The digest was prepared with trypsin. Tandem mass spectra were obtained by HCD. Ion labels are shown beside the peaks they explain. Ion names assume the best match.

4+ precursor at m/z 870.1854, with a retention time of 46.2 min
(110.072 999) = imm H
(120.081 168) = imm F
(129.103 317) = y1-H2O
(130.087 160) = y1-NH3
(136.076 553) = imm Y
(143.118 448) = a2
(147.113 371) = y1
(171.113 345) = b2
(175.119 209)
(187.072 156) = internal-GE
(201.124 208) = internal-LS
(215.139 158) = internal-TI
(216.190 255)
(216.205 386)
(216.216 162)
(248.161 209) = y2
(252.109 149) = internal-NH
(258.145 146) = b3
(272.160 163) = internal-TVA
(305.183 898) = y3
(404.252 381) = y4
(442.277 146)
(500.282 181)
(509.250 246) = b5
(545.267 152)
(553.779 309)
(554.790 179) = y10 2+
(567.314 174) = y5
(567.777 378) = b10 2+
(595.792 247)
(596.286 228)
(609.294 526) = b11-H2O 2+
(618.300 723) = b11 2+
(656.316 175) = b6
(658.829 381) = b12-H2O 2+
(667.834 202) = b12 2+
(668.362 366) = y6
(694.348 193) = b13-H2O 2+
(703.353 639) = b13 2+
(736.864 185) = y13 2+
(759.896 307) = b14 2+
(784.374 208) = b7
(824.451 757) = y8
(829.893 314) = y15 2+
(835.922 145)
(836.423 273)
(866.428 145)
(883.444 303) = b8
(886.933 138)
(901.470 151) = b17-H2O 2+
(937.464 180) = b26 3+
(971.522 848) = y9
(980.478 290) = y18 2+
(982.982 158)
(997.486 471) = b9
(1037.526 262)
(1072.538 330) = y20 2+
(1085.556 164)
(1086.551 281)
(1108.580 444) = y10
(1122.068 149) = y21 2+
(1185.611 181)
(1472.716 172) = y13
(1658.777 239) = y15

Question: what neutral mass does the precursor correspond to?
(m/z − 1.00728) × 4 = 3476.712 Da.

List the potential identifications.
GLSNHFQVNHTVALSTIGESNYHFGVTYVGTK
Match probability: 99%

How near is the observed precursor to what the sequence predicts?
Error in ppm: +0.3 (calculated m/z 870.1851).